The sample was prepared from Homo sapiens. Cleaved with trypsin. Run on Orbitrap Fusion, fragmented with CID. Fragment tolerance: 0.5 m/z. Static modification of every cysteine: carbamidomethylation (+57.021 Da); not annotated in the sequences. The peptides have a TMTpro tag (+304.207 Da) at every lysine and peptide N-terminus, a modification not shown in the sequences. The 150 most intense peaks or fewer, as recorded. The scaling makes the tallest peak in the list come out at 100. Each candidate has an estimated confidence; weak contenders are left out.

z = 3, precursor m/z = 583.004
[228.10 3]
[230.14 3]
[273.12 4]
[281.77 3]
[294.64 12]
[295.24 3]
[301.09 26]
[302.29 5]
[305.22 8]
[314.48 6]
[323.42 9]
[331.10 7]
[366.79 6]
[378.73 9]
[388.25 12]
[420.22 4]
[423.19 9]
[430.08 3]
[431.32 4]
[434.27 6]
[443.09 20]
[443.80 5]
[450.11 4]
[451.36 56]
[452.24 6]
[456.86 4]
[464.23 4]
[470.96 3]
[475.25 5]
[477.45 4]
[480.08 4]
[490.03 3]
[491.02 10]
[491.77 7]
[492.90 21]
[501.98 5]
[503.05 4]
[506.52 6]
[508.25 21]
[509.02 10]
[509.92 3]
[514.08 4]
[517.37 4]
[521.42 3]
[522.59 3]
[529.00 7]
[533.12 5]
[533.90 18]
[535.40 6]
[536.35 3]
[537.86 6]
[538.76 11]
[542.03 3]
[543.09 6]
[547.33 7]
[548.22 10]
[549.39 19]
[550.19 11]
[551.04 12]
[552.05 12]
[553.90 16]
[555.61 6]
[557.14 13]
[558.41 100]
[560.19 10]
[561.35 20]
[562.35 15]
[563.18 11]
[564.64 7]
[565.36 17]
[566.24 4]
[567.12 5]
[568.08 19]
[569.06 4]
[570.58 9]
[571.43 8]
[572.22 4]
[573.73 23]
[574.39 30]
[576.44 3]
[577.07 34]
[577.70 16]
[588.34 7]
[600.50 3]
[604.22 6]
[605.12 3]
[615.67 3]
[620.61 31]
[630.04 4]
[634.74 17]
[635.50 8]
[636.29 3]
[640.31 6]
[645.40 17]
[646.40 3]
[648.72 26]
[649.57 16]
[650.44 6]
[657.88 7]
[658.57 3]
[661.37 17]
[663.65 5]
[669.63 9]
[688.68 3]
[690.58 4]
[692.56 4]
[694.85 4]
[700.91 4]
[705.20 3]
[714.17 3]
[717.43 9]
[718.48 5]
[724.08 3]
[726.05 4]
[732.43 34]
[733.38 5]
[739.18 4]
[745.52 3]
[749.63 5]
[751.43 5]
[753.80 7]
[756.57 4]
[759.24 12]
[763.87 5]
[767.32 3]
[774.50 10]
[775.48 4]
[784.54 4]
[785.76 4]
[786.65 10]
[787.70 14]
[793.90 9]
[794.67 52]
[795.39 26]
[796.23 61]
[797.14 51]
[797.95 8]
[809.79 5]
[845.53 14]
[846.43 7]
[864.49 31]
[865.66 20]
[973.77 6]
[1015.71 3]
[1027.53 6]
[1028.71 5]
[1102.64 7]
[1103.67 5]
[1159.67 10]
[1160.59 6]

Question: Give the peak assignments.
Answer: 451.36 [y1 +K] | 588.34 [y2 +H] | 645.40 [y3 +G] | 323.42 [y3^2+] | 774.50 [y4 +E] | 1015.71 [y6 +LQ] | 508.25 [y6^2+] | 661.37 [b3 +EQV] | 732.43 [b4 +A] | 845.53 [b5 +L] | 423.19 [b5^2+] | 1102.64 [b7 +QE] | 1159.67 [b8 +G] | 577.07 [prec-H2O^3+] | 452.24 [y1 iso1] | 646.40 [y3 iso1] | 733.38 [b4 iso1] | 775.48 [y4 iso1] | 846.43 [b5 iso1] | 1103.67 [b7 iso1] | 1160.59 [b8 iso1]

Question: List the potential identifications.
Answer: EQVALQEGHK (prob. 99%)

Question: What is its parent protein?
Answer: Large neutral amino acids transporter small subunit 4 (SLC43A2, Q8N370), residues 284 to 293.

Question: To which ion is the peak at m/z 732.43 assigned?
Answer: mz=732.43; ion=b4; description=the first 4 residues (EQVA), charge 1+

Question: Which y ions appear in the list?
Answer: y1, y2, y3, y4 and y6.

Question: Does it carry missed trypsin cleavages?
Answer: Missed cleavages: none.